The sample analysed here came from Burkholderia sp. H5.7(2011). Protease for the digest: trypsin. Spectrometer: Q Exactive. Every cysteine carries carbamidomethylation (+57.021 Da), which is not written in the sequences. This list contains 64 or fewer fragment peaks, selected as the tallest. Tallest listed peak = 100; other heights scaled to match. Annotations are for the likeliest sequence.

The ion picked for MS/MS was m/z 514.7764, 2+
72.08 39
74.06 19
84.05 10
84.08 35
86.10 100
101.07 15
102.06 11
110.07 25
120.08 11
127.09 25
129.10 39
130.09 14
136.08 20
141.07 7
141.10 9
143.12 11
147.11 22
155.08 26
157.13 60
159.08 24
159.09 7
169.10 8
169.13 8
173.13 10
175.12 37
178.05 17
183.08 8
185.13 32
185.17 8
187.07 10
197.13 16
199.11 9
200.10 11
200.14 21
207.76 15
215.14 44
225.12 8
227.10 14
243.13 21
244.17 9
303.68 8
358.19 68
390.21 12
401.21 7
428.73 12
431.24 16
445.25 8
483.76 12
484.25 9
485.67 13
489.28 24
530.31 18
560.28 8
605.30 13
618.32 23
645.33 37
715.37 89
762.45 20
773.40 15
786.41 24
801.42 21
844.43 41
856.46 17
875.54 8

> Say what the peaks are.
m/z 175.12: y1 +R
m/z 431.24: y4 +ANA
m/z 530.31: y5 +V
m/z 645.33: y6 +D
m/z 773.40: y7 +Q
m/z 844.43: y8 +A
m/z 185.13: b2 +AI
m/z 157.13: a2
m/z 72.08: Imm-V
m/z 84.05: Imm-Q-NH3
m/z 86.10: Imm-L/I
m/z 101.07: Imm-Q

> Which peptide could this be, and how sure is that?
* AIAQDVANAR (firm)

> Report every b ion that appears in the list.
b2.